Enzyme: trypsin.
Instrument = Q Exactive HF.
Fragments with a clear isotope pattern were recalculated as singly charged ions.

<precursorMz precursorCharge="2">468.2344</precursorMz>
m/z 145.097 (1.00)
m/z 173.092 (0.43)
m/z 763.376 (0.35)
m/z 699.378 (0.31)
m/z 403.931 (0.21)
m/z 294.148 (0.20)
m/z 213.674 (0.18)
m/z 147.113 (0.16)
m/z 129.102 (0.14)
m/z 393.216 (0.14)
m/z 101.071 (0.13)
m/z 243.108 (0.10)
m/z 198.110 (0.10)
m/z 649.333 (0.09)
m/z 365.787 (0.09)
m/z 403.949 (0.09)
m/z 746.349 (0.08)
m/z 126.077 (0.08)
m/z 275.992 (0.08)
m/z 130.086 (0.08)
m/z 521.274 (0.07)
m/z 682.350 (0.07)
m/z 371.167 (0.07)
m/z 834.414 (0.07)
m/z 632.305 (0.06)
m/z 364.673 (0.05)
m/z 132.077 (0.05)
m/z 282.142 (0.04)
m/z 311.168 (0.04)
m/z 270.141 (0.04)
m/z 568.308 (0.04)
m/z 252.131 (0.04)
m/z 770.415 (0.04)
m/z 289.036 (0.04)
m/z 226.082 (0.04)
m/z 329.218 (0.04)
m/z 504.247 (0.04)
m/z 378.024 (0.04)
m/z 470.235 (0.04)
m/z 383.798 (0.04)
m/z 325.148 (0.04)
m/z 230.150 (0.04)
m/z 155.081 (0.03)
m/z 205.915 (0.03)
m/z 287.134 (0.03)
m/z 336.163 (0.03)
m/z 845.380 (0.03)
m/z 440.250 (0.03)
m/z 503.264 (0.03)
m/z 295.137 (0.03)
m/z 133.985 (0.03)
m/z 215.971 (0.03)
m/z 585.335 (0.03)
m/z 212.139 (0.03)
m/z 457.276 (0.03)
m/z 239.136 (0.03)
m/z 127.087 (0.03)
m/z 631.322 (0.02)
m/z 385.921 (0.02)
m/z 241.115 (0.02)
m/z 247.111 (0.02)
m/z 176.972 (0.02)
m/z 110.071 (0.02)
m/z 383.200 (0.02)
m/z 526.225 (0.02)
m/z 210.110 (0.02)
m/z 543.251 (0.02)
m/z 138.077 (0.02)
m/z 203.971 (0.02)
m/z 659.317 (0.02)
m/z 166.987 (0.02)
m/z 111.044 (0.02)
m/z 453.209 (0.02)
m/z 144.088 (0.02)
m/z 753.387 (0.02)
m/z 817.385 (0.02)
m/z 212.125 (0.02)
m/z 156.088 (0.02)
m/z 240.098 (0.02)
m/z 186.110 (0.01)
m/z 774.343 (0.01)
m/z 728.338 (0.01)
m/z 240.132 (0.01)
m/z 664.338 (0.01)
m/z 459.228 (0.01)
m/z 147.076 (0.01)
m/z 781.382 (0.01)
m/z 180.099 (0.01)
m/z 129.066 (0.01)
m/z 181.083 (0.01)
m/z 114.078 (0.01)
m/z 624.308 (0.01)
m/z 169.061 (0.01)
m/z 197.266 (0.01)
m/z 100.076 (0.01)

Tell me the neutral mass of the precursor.
The neutral mass is 934.454 Da, from (m/z − 1.00728) × 2.

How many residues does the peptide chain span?
A total of 8 residues.

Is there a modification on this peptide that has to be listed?
Yes. Modification(s): oxidation on M7.

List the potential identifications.
TANQQVM[Oxidation]K
Posterior probability: 99%

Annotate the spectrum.
101.07,immonium Q
129.10,y_1-18
130.09,y_1-17
145.10,a_2
147.11,y_1
155.08,b_2-18
173.09,b_2
230.15,y_2-64
243.11,internal-NQ
247.11,internal-VM[Oxidation]
287.13,b_3
294.15,y_2
329.22,y_3-64
371.17,internal-NQQ
393.22,y_3
457.28,y_4-64
459.23,parent-18^2
470.24,internal-NQQV
503.26,y_4-18
504.25,y_4-17
521.27,y_4
526.23,b_5-17
543.25,b_5
585.34,y_5-64
624.31,b_6-18
632.31,y_5-17
649.33,y_5
699.38,y_6-64
746.35,y_6-17
763.38,y_6
770.42,y_7-64
817.39,y_7-17
834.41,y_7

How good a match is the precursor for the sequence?
The m/z should be 468.2344 in theory, so the error is 0.0 ppm.

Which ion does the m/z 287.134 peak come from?
The ion b_3 gives the peak at m/z 287.134; it corresponds to the first 3 residues (TAN), charge 1+.

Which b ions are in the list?
b2, b3 and b5.